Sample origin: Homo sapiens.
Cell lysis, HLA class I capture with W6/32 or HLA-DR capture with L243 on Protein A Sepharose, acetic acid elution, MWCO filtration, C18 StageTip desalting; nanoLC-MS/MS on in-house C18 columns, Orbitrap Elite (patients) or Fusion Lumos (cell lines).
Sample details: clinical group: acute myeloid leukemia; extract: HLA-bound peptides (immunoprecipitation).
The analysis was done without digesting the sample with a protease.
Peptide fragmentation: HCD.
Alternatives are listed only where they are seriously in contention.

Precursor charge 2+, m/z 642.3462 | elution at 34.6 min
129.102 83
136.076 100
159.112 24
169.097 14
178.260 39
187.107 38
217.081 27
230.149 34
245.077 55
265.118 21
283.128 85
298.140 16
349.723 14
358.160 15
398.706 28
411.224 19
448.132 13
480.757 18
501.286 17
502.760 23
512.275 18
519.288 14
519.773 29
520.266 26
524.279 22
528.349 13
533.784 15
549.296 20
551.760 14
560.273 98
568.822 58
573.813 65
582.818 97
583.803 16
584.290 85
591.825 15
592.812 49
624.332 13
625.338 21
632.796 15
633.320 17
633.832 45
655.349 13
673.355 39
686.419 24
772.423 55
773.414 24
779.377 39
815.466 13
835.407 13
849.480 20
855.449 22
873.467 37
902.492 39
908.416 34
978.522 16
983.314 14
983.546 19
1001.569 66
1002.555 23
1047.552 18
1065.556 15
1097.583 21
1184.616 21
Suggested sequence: VSEGTKAVTKYT (99%)
Modified residues: none
Chemical formula: C56H94N14O20
Matched intensity: 49%
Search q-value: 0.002
Fragment ions: 136.08 is imm Y, 582.82 is b11^2, 283.13 is y2, 1001.57 is b10, 573.81 is b11-18^2, 772.42 is b8, 592.81 is y11^2, 633.83 is prec-17^2, 673.36 is b7, 187.11 is b2, 873.47 is b9, 230.15 is internal TK, 217.08 is internal SE, 159.11 is a2, 855.45 is b9-18, 1184.62 is y11, 265.12 is y2-18, 1097.58 is y10, 549.30 is y10^2, 983.55 is b10-18, 411.22 is y3, 512.28 is y4, 501.29 is b10^2, 298.14 is b3-18, 583.80 is y11-18^2, 169.10 is b2-18, 655.35 is b7-18